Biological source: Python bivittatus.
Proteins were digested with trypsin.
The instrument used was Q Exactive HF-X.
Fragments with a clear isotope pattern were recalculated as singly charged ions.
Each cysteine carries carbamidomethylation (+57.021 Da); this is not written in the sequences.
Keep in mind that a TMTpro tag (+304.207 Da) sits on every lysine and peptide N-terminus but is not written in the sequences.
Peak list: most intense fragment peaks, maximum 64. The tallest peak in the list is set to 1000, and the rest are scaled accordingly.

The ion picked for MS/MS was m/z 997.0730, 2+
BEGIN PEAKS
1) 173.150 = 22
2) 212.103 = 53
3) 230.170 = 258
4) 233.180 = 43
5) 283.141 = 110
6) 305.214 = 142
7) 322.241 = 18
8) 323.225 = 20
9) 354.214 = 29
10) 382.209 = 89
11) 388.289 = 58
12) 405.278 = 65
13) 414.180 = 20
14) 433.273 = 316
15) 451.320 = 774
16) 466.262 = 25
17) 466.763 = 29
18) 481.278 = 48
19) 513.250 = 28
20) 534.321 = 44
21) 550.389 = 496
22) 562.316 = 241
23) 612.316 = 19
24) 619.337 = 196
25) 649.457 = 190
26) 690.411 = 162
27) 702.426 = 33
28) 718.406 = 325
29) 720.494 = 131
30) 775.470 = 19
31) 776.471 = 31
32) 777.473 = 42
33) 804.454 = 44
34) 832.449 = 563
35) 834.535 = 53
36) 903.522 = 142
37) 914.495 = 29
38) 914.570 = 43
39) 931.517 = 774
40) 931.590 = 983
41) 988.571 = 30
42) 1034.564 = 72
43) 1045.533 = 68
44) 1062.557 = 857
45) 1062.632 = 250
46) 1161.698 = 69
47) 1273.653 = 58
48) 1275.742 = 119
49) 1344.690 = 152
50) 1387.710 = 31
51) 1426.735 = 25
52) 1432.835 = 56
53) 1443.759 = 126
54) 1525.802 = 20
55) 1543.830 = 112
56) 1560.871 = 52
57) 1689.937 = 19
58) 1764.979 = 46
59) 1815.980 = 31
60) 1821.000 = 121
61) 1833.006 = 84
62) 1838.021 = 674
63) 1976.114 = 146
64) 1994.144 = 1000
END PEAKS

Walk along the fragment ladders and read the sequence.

For precursor m/z 997.0730 and charge 2+: neutral mass 1992.131 Da.

From a start of water plus a proton (19.018), the y ions read from the C-terminal end:
y1 451.320: +432.302 = K(+304.21)
y2 550.389: +99.069 = V
y3 649.457: +99.068 = V
y4 720.494: +71.037 = A
y5 834.535: +114.041 = N
y6 931.590: +97.055 = P
y7 1062.632: +131.042 = M
y8 1161.698: +99.066 = V
y9 1275.742: +114.044 = N
y(n) 1560.871: +285.129 = a gap (could be E + R, or V + W, in either order)
From the final y ion to the whole peptide (MH+): 432.27 = Q with the terminal +304.21

b series from the N-terminal end, starting value H+ (1.007):
b1 433.273: +432.266 = Q with the terminal +304.21
b2 562.316: +129.043 = E
b3 619.337: +57.021 = G
b4 718.406: +99.069 = V
b5 832.449: +114.043 = N
b6 931.517: +99.068 = V
b7 1062.557: +131.040 = M
b9 1273.653: +211.096 = a gap (could be N + P, in either order)
b10 1344.690: +71.037 = A
b11 1443.759: +99.069 = V
Between the last b ion and the whole peptide (MH+ - H2O): 531.37 = a gap (could be K(+304.21) + V, in either order)

The match is QEGVNVMPNAVVK (calculated mass 1992.132 Da).

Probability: 99%
Identified fragments: 451.320: y1, 550.389: y2, 649.457: y3, 720.494: y4, 834.535: y5, 931.590: y6, 1062.632: y7, 1161.698: y8, 1275.742: y9, 1560.871: y12, 433.273: b1, 562.316: b2, 619.337: b3, 718.406: b4, 832.449: b5, 931.517: b6, 1062.557: b7, 1273.653: b9, 1344.690: b10, 1443.759: b11, 914.570: y6-NH3, 914.495: b6-NH3, 1045.533: b7-NH3, 1426.735: b11-NH3, 1525.802: b12-NH3, 405.278: a1, 534.321: a2, 690.411: a4, 804.454: a5, 903.522: a6, 1034.564: a7, 212.103: int PN, 283.141: int PNA, 382.209: int PNAV, 414.180: int MPNA, 481.278: int PNAVV, 305.214: whole tag